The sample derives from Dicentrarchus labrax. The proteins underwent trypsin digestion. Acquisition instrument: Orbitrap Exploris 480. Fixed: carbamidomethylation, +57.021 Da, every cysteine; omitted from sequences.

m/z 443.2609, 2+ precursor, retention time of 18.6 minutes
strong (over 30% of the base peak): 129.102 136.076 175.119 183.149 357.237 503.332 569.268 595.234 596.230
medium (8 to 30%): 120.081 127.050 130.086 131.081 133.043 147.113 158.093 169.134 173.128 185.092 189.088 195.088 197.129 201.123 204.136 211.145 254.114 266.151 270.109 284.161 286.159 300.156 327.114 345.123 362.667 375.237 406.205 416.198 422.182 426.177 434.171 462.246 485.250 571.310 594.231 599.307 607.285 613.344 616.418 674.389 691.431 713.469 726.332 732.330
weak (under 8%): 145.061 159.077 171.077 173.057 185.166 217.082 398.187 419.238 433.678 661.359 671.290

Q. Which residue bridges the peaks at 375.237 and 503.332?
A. The distance between the peaks is 128.095, which fits the residue mass of lysine (K), 128.095.

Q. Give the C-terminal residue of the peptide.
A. Arginine, written R.

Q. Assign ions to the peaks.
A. y6^2+ 357.237, y4 503.332, y1 175.119, y6 713.469, y5 616.418, y3 375.237, y1-NH3 158.093, b3 270.109, a2 145.061, b2 173.057

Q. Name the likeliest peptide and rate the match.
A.
#1 GDPIKVTR 98%
Probable co-eluting peptide: RFGTHYYSSGR, 3+, precursor 444.21. Ions: y4 406.205, b4 462.246, y5 569.268, b5 599.307, y6 732.330